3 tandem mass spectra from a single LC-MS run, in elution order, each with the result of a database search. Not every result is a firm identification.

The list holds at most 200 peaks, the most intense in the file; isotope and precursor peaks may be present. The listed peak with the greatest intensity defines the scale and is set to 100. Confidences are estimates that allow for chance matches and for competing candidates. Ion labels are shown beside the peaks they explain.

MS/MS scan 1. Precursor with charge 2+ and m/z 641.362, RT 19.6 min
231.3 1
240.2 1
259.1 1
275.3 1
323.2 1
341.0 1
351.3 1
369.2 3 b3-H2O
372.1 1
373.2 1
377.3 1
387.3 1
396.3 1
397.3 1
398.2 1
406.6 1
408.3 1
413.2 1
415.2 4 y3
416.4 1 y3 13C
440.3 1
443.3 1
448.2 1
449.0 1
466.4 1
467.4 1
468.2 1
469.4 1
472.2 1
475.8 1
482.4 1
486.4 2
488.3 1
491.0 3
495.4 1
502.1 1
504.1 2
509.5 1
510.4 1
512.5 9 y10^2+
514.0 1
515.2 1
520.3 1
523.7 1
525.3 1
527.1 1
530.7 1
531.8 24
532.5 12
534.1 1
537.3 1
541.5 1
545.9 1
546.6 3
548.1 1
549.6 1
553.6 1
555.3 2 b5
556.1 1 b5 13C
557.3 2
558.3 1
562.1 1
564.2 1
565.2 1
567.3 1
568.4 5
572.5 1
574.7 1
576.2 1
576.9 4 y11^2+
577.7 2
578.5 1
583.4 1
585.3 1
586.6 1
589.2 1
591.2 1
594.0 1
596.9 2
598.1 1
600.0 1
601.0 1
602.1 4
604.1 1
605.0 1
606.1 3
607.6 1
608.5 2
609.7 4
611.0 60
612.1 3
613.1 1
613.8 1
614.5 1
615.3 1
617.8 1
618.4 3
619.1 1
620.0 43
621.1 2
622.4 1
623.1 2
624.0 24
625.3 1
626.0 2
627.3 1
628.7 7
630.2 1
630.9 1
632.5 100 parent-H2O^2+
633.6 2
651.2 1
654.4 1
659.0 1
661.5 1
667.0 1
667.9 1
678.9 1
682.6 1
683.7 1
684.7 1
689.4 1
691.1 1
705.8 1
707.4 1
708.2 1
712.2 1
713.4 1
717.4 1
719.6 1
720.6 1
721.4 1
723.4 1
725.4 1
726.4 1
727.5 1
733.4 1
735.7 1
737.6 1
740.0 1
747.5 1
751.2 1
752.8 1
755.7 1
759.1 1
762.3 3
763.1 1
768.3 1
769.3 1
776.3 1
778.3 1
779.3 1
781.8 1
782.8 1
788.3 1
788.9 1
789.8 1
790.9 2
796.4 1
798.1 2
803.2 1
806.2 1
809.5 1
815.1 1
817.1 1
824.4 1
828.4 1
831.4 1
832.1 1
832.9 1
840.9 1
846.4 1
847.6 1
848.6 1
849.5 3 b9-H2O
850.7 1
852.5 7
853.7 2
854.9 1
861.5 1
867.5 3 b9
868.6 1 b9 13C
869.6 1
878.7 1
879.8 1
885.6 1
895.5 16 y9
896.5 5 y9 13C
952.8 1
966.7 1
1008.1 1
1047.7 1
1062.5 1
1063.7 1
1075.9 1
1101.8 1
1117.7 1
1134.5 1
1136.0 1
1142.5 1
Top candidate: EEKPAVAAAPK(carb)K (0.75); EEKPAVAAAPKK(carb) (0.10)
The fragments leave the site open.
Protein's organism: Mus musculus

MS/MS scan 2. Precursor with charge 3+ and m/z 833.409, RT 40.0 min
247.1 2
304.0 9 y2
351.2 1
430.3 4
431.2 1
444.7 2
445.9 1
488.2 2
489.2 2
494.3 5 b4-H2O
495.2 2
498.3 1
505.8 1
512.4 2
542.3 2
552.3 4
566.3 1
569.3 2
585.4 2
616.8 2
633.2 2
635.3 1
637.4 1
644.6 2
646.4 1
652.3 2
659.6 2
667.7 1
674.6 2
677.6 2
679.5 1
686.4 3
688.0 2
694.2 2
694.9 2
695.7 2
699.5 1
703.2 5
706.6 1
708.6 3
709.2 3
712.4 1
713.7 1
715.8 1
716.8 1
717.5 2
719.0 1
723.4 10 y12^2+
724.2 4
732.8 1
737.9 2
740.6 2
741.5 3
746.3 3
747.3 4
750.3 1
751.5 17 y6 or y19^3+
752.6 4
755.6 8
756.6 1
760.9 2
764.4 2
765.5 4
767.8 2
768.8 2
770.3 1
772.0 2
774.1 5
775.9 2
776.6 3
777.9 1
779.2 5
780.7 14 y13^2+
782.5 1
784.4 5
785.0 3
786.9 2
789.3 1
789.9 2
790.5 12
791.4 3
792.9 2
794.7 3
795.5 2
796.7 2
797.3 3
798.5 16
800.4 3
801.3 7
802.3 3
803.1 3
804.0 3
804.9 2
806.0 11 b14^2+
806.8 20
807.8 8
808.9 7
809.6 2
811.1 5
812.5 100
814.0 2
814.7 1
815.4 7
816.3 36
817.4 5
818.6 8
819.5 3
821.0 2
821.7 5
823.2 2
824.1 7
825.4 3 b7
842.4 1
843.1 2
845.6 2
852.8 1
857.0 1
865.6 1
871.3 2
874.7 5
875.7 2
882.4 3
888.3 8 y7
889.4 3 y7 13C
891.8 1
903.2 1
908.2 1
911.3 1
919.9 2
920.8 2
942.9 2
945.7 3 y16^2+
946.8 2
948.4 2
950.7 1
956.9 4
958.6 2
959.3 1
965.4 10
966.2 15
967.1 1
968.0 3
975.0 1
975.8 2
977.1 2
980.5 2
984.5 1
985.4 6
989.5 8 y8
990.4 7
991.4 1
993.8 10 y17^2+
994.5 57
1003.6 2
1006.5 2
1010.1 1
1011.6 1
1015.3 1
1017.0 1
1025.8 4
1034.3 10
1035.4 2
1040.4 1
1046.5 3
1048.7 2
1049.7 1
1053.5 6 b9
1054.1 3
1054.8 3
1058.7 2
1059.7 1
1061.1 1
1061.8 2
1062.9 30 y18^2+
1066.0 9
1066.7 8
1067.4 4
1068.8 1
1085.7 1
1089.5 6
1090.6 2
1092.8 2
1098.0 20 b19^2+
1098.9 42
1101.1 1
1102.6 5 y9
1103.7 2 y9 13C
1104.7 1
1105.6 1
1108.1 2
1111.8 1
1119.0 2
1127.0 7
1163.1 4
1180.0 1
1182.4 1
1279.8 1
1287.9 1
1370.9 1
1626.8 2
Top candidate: VM(ox)KHPTDLDASK(cam)ITHGQFDER (0.55); VM(ox)KH(cam)PTDLDASKITHGQFDER (0.15); VM(ox)K(cam)HPTDLDASKITHGQFDER (0.10)
The fragments leave the site open.

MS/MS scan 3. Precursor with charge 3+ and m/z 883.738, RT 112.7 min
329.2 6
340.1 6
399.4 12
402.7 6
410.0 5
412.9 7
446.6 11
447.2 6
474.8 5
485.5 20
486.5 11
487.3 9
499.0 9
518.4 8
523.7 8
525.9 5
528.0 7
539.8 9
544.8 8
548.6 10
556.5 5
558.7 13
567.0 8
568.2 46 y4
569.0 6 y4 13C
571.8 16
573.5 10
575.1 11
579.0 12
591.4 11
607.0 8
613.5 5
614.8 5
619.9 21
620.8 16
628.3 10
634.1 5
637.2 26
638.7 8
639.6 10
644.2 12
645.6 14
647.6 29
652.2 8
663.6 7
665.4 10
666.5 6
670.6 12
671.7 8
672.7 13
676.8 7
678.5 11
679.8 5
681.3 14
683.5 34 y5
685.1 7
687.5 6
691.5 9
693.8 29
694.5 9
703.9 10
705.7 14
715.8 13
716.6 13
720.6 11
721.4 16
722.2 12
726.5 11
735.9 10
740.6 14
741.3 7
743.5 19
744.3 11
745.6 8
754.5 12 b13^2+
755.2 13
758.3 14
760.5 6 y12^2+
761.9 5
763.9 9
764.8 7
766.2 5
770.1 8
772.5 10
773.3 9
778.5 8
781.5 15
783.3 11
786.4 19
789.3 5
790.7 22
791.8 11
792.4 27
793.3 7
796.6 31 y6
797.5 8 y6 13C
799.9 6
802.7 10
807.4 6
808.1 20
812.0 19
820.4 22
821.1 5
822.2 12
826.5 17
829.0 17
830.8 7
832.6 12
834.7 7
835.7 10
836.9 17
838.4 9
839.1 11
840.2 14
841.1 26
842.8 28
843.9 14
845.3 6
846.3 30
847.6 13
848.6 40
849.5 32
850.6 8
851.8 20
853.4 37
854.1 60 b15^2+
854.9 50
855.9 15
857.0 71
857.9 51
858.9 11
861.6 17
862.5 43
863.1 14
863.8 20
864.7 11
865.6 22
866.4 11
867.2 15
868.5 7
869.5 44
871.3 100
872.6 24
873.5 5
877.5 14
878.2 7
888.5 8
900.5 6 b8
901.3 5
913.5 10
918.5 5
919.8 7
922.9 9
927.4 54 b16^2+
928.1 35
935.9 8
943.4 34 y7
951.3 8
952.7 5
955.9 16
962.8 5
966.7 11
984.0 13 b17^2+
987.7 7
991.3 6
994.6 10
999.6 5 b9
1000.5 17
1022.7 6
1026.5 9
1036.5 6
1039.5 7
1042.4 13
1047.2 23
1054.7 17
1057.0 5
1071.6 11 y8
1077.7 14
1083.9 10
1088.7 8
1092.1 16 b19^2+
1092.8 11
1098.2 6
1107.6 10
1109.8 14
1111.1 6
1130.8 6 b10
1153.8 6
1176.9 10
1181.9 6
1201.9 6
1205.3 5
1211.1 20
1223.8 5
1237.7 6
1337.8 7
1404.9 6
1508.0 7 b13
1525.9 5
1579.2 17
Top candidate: (cam)-ATAEQLKTVMDDFAQFLDTC(cam)C(cam)K (0.30)

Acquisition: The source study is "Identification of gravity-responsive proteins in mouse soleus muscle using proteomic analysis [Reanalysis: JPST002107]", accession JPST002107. Sample origin: Mus musculus. Experimental condition: strain: C57BL/6J; material: soleus muscle; treatment: hypergravity. Proteolysis was carried out with trypsin. The peptides were measured on LTQ Orbitrap Elite. Expect fragment mass errors of up to 0.5 m/z.